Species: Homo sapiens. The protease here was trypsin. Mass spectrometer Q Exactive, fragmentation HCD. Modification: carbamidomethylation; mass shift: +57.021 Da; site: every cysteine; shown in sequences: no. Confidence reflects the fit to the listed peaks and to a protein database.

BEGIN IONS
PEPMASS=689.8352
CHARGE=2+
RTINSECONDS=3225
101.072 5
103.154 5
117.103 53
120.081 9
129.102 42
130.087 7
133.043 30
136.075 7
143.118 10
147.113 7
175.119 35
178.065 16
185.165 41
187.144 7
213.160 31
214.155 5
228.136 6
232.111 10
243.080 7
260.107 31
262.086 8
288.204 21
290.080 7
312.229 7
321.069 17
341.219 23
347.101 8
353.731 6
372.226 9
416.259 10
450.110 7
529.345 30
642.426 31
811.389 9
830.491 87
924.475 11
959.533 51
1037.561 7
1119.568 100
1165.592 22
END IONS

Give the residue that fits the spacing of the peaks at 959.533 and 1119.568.
A residue mass of 160.031, that of cysteine (C) with carbamidomethylation, matches the observed gap of 160.035.

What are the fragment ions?
y1 at 175.12, y2 at 288.20, y3 at 416.26, y4 at 529.35, y5 at 642.43, y7 at 830.49, y8 at 959.53, y9 at 1119.57, b2 at 260.11, a2 at 232.11, int. CE-CO at 262.09, int. CE at 290.08, int. CC at 321.07, int. CEG at 347.10, int. CCE at 450.11, Q immonium at 101.07, C(cam) immonium at 133.04

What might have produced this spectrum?
VCCEGMLIQLR, probability 0.99